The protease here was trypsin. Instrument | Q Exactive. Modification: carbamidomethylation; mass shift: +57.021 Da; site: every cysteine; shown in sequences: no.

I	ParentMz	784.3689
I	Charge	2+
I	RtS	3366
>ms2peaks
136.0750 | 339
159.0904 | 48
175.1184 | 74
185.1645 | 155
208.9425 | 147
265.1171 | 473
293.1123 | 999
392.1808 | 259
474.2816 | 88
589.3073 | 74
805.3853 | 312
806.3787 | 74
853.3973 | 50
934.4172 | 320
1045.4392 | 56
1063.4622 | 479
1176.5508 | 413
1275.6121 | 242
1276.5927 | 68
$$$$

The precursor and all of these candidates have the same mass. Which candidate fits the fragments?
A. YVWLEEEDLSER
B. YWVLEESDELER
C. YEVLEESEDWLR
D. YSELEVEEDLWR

Candidate C, YEVLEESEDWLR. Matches among the b and y ions: 1 for A, 1 for B, 10 for C and 3 for D.

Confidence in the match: firm
What each peak is: 136.0750 -> Imm-Y, 159.0904 -> Imm-W, 175.1184 -> y(1), 265.1171 -> a(2), 293.1123 -> b(2), 392.1808 -> b(3), 474.2816 -> y(3), 589.3073 -> y(4), 805.3853 -> y(6), 934.4172 -> y(7), 1063.4622 -> y(8), 1176.5508 -> y(9), 1275.6121 -> y(10)